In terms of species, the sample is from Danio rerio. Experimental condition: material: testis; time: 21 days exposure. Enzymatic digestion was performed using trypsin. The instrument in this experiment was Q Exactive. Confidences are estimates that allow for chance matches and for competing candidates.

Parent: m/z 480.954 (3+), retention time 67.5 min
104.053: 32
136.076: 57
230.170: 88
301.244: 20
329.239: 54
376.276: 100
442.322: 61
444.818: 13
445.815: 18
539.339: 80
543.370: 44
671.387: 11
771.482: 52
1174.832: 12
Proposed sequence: (tmt)-VLTLDMYK(tmt)
Certainty: 99%
Molecular formula: C61[13C]8H115N11[15N]2O17S | Theoretical neutral mass: 1439.8464 Da | Bond coverage: 6 of 7 | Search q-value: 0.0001 | Source protein: creatine kinase (ckba, A0A8M6Z2B4) | Protein positions: 34-41 | Stretches of unproven order: L4-D5
Fragment assignments: 104.053 Imm-M, 136.076 Imm-Y, 230.170 cleaved tag, 301.244 a1, 329.239 b1, 376.276 y1, 442.322 b2, 539.339 y2, 543.370 b3, 771.482 b5